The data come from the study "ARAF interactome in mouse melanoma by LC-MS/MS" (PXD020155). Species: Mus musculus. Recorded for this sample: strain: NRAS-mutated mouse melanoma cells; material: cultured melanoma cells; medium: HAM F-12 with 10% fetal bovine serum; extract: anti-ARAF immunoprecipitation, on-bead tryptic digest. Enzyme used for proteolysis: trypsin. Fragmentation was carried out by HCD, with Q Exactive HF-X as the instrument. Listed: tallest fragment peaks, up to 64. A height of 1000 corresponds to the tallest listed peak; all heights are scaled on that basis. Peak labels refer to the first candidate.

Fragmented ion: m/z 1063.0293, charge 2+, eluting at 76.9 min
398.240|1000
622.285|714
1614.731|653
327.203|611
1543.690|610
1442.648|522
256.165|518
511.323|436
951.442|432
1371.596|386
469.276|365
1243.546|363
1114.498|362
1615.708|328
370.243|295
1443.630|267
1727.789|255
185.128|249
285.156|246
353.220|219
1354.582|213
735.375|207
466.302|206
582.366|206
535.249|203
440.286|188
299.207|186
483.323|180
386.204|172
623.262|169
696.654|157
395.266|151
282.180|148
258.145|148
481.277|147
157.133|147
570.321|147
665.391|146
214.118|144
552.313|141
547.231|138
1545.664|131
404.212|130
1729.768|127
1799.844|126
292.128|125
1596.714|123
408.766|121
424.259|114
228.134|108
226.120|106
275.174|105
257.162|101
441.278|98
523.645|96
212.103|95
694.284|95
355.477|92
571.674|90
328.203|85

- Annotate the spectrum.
  y2 +QK = 275.17, y3 +E = 404.21, y4 +M = 535.25, y5 +S = 622.29, y6 +I = 735.38, y8 +SE = 951.44, y9 +Y = 1114.50, y10 +E = 1243.55, y11 +Q = 1371.60, y12 +A = 1442.65, y13 +T = 1543.69, y14 +A = 1614.73, y15 +L = 1727.79, b2 +AL = 185.13, b3 +A = 256.17, b4 +A = 327.20, b5 +A = 398.24, b6 +L = 511.32, b7 +A = 582.37, y2-H2O = 257.16, y2-NH3 = 258.15, y3-H2O = 386.20, y11-NH3 = 1354.58, y14-H2O = 1596.71, b8-H2O = 665.39, a2 = 157.13, a4 = 299.21, a5 = 370.24, internal AAA = 214.12

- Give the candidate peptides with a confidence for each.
  ALAAALATAQEYSEISMEQK, secure